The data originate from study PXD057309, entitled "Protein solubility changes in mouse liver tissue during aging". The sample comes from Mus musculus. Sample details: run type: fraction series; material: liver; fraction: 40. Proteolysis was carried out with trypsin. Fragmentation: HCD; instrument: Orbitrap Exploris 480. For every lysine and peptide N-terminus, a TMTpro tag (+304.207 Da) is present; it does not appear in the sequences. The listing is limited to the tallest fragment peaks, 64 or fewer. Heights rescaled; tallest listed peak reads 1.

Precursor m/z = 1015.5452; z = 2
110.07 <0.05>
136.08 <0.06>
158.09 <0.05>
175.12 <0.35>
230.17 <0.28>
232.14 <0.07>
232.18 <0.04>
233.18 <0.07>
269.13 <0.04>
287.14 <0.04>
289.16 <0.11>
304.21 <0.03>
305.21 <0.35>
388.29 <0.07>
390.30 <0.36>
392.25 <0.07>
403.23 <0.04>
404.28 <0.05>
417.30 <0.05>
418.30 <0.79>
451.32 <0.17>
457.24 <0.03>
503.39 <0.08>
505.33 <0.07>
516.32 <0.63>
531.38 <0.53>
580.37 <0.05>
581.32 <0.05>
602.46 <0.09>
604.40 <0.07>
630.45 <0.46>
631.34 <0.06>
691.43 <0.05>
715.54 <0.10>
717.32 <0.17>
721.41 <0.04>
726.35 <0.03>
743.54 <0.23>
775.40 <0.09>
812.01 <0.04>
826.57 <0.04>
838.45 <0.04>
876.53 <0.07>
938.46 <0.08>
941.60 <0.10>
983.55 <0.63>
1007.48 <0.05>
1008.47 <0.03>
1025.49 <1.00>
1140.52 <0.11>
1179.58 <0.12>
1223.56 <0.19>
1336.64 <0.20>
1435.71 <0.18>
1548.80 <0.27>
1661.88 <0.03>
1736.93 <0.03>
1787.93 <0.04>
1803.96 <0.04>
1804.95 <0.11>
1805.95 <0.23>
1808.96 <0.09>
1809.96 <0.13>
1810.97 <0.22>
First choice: IIVIM(ox)DSYGSDLVER
Confidence: very strong
Formula: C83[13C]7H149N19[15N]2O29S | Calculated monoisotopic mass: 2029.0726 Da | Precursor mass error: +1.6 ppm | Matched intensity: 72% | Bonds covered: 12 of 14 | Organism: Mus musculus | Observed mass: 2029.076 Da
Matched peaks: [(175.12, "y1 +R"), (403.23, "y3 +VE"), (516.32, "y4 +L"), (631.34, "y5 +D"), (775.40, "y7 +GS"), (938.46, "y8 +Y"), (1025.49, "y9 +S"), (1140.52, "y10 +D"), (418.30, "b1 +I"), (531.38, "b2 +I"), (630.45, "b3 +V"), (743.54, "b4 +I"), (158.09, "y1-NH3"), (287.14, "y2-NH3"), (1007.48, "y9-H2O"), (1008.47, "y9-NH3"), (1223.56, "y11-CH4SO"), (1336.64, "y12-CH4SO"), (1435.71, "y13-CH4SO"), (1548.80, "y14-CH4SO"), (826.57, "b5-CH4SO"), (941.60, "b6-CH4SO"), (390.30, "a1"), (503.39, "a2"), (602.46, "a3"), (715.54, "a4"), (983.55, "precursor-CH4SO^2"), (136.08, "Imm-Y"), (305.21, "cleaved tag")]